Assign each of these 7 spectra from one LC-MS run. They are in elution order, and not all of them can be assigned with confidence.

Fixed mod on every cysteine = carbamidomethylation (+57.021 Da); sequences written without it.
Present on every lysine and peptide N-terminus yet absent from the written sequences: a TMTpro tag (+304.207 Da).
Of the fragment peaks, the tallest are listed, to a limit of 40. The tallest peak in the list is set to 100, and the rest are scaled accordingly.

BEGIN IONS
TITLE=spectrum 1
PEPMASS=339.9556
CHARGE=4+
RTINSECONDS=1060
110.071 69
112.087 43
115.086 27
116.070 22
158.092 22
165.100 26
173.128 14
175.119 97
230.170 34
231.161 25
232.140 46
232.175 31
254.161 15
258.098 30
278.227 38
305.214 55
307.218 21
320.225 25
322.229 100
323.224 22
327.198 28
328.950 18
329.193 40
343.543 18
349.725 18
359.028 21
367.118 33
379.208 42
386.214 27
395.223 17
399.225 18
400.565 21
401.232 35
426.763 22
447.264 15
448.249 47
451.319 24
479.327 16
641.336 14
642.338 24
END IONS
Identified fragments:
175.119,y1 +R
232.140,y2 +G
329.193,y3 +P
165.100,y3++
386.214,y4 +G
641.336,y7 +PGT
399.225,y8++ +R
231.161,b1++ +R
158.092,y1-NH3
112.087,R-NH3 immonium
305.214,cleaved tag
642.338,y7 13C
Sequence: RPRPGTGPGR picked at isotope +2 (99%)
Chemical formula: C51[13C]7H100N20[15N]2O15

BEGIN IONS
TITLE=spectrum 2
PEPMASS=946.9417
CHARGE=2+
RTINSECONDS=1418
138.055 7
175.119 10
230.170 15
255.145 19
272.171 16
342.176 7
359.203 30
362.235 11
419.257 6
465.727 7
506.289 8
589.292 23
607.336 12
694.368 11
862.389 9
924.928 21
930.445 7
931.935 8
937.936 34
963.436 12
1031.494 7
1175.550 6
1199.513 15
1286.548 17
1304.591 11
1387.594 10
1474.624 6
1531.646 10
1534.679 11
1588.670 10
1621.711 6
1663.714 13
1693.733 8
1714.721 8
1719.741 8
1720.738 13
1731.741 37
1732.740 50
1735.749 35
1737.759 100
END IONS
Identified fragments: nothing assigned
Sequence: not identified

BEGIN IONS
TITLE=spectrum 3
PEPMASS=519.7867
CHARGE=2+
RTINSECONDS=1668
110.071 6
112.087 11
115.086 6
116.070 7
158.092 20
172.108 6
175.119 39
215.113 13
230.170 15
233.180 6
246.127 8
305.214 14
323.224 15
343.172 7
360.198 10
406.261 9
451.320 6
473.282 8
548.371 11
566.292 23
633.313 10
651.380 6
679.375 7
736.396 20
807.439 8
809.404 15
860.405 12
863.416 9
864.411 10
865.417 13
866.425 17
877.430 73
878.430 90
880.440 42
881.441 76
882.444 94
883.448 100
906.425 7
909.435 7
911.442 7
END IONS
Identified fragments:
175.119,y1 +R
360.198,y4 +GAG
473.282,y5 +I
633.313,y6 +C
406.261,b1 +T
566.292,b2 +C
679.375,b3 +I
736.396,b4 +G
807.439,b5 +A
158.092,y1-NH3
215.113,y2-NH3
343.172,y4-NH3
651.380,a3
112.087,R-NH3 immonium
305.214,cleaved tag
Sequence: TCIGAGR (99%)
Chemical formula: C36[13C]7H76N12[15N]2O13S

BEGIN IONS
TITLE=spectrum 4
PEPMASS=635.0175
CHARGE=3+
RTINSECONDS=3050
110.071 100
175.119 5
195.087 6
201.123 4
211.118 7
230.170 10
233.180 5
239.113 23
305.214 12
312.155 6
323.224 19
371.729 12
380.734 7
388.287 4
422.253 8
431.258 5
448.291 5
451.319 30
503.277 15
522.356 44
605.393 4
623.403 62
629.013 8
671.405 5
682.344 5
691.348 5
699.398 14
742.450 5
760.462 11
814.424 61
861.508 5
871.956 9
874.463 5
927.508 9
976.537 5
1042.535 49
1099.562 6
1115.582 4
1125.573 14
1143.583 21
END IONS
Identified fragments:
451.319,y1 +K
522.356,y2 +A
623.403,y3 +T
760.462,y4 +H
380.734,y4++
861.508,y5 +T
431.258,y5++
976.537,y6 +D
503.277,b2 +Q(-nh3)S
699.398,b4 +PV
814.424,b5 +D
927.508,b6 +I
1042.535,b7 +D
1143.583,b8 +T
691.348,b10++ +HT
605.393,y3-H2O
742.450,y4-H2O
371.729,y4-H2O++
422.253,y5-H2O++
1125.573,b8-H2O
682.344,b10-H2O++
671.405,a4
1115.582,a8
629.013,precursor-H2O+++
211.118,int(TH-CO)
239.113,int(TH)
312.155,int(PVD)
110.071,H immonium
305.214,cleaved tag
Sequence: Q(-nh3)SPVDIDTHTAK (75%)

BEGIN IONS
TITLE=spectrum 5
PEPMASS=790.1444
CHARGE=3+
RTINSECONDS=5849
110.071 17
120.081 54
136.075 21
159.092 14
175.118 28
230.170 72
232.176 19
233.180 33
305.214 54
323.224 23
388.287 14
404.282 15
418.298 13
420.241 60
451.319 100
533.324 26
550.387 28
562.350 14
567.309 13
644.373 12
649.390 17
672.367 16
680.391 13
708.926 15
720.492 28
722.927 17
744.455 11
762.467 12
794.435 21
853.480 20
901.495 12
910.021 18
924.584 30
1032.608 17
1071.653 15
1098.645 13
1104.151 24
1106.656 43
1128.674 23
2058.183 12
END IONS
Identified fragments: nothing assigned
Sequence: unknown

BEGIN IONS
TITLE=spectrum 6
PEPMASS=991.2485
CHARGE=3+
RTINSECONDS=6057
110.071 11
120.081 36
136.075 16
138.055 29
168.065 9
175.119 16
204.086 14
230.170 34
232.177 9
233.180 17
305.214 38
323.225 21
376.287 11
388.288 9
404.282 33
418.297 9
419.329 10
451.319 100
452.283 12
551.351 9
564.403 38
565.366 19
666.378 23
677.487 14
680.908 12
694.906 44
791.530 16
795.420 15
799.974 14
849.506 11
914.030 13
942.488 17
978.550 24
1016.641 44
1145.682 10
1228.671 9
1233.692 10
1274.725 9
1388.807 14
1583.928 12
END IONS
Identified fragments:
451.319,y1 +K
564.403,y2 +I
677.487,y3 +L
791.530,y4 +N
1016.641,y6 +PQ
1145.682,y7 +E
1274.725,y8 +E
1583.928,y11 +PLV
404.282,b1 +V
551.351,b2 +F
666.378,b3 +D
1388.807,b6 +E(me)FK
694.906,b6++
799.974,b8++ +PL
849.506,b9++ +V
914.030,b10++ +E
978.550,b11++ +E
376.287,a1
120.081,F immonium
305.214,cleaved tag
Sequence: VFDE(me)FKPLVEEPQNLIK (40%)

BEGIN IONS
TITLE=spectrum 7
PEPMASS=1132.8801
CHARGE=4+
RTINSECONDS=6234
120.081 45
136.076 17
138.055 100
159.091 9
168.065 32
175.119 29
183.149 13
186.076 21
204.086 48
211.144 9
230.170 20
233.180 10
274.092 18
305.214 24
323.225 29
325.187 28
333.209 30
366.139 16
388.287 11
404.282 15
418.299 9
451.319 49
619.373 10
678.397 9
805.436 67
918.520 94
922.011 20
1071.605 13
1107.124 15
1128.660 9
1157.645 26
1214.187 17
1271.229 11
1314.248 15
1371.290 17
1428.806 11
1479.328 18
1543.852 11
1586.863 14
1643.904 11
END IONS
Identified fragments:
175.119,y1 +R
922.011,y13++
1071.605,y16++ +TVV
1107.124,y17++ +A
1157.645,y18++ +T
1214.187,y19++ +L
1314.248,y21++ +SL
1586.863,y26++
404.282,b1 +V
619.373,b4 +GSA
805.436,b6 +AD
918.520,b7 +I
1128.660,b9 +PI
325.187,int(PIN)
305.214,cleaved tag
Sequence: VGSAADIPINISETDLSLLTATVVPPSGREEPCLLKR picked at isotope +1 (90%)
Chemical formula: C186[13C]14H338N48[15N]4O63S

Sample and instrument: The sample under study is from Homo sapiens. The digestion used trypsin. Mass spectrometer Orbitrap Exploris 480, fragmentation HCD.